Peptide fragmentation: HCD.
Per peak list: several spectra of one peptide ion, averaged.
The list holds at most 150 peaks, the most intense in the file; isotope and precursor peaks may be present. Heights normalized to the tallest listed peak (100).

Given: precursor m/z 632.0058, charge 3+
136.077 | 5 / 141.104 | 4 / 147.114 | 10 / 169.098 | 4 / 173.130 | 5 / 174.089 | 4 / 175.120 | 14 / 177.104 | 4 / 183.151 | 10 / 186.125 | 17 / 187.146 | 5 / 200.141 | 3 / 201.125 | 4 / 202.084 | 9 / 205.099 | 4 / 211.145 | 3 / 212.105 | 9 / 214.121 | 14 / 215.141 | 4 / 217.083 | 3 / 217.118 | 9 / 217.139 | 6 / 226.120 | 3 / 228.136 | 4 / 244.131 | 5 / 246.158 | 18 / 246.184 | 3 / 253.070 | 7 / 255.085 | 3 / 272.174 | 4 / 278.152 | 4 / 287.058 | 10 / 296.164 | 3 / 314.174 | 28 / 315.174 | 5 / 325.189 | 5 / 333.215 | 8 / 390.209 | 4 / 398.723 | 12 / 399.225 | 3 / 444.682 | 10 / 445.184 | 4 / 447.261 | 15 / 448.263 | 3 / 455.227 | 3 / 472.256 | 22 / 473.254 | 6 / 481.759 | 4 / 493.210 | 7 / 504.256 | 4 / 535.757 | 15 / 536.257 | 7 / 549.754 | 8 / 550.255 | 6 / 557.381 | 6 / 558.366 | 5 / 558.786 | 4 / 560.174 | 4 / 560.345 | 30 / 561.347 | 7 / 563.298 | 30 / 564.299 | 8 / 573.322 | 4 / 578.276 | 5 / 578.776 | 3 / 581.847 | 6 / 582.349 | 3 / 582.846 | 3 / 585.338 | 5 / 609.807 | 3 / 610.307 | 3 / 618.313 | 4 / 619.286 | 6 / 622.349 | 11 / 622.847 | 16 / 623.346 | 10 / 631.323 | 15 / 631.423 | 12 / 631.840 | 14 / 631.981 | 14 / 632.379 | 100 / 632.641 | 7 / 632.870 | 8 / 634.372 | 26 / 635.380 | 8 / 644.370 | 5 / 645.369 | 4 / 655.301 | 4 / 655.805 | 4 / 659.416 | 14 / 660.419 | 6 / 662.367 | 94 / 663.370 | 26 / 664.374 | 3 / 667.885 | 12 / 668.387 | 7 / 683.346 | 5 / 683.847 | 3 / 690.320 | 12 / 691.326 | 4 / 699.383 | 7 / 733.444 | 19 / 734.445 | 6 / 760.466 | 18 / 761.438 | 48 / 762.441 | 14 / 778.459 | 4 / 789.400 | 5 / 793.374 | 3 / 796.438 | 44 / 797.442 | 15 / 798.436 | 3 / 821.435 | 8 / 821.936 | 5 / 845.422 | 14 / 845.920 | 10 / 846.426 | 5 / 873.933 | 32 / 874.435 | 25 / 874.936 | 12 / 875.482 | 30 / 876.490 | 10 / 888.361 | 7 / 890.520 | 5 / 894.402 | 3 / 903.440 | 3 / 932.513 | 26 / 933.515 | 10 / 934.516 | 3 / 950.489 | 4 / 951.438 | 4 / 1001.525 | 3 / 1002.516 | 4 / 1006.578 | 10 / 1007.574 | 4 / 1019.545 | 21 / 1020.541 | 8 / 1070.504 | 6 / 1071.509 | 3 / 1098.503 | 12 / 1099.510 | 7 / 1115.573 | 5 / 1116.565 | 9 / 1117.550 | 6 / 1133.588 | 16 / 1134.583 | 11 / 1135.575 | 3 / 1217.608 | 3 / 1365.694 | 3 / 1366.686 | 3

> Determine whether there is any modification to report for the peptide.
None to report.

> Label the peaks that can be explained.
  136.077 immonium Y
  147.114 y_1
  173.130 int(TV-CO)
  174.089 int(NS-CO)
  186.125 int(VN-CO)
  200.141 int(LN-CO)
  201.125 int(TV)
  202.084 int(NS)
  214.121 int(VN)
  217.083 int(DT)
  226.120 int(SGV-H2O)
  228.136 int(LN)
  244.131 int(SGV)
  246.184 y_2
  315.174 int(LNS)
  333.215 y_3
  447.261 y_4
  448.263 y_4 isotope
  481.759 b_9²⁺
  558.786 b_11-H2O²⁺
  560.345 y_5
  561.347 y_5 isotope
  563.298 b_5
  564.299 b_5 isotope
  618.313 b_12²⁺
  634.372 a_6
  635.380 a_6 isotope
  659.416 y_6
  660.419 y_6 isotope
  662.367 b_6
  663.370 b_6 isotope
  664.374 b_6 2nd isotope
  733.444 a_7
  734.445 a_7 isotope
  760.466 y_7
  761.438 b_7
  762.441 b_7 isotope
  875.482 b_8
  876.490 b_8 isotope
  932.513 y_9
  933.515 y_9 isotope
  934.516 y_9 2nd isotope
  1001.525 b_10-H2O
  1002.516 b_10-NH3
  1019.545 b_10
  1020.541 b_10 isotope
  1115.573 y_11-H2O
  1116.565 b_11-H2O
  1117.550 b_11-NH3
  1133.588 y_11
  1134.583 y_11 isotope
  1135.575 y_11 2nd isotope
  1217.608 b_12-H2O

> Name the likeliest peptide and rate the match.
1) RVYSGVVNSGDTVLNSVK (prob. 0.99)

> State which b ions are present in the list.
b5, b6, b7, b8, b9, b10 and b12.